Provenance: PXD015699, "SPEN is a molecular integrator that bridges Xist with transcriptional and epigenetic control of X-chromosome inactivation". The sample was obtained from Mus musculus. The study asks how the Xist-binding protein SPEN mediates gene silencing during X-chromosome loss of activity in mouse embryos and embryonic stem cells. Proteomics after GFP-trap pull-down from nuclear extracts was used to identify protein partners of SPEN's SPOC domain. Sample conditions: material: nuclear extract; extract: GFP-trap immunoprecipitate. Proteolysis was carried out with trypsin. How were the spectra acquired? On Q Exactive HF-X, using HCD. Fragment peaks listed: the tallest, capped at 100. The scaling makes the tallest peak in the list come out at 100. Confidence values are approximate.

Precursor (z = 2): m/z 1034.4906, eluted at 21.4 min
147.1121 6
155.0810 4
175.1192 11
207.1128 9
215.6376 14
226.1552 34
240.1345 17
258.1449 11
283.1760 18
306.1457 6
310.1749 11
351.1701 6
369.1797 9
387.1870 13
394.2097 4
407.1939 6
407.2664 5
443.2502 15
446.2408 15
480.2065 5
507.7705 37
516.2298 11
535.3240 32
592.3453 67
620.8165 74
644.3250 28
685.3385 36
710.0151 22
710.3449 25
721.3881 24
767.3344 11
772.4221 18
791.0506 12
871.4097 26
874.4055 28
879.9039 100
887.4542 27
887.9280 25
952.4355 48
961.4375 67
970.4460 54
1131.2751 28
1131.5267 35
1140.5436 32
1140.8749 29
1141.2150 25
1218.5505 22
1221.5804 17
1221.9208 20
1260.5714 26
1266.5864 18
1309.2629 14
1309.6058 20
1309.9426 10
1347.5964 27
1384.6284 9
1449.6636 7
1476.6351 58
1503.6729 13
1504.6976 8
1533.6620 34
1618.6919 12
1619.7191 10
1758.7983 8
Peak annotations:
147.1121 y1 +K
310.1749 y2 +Y
535.3240 y4 +PK
592.3453 y5 +G
721.3881 y6 +E
306.1457 b3 +SFA
407.1939 b4 +T
874.4055 b8
1218.5505 b11 +NTE
1347.5964 b12 +E
1476.6351 b13 +E
1533.6620 b14 +G
767.3344 b14^2
1758.7983 b16 +PK
879.9039 b16^2
961.4375 b17^2 +Y
970.4460 b9-18
952.4355 b17-18^2
207.1128 a2
155.0810 int. GP
226.1552 int. PK
283.1760 int. GPK
446.2408 int. GPKY
Proposed peptide: SFATSSHRNTEEEGPKYK (confidence 99%)
Modifications: none
Formula: C88H134N26O32
Share of listed intensity explained: 47%
Backbone bonds with an ion: 9 of 17
Protein match: Bcl-2-associated transcription factor 1 (Bclaf1, Q8K019)
Location: 420-437
Order not shown by the fragments: S1-A3, S5-R8, N9-E11, P15-K16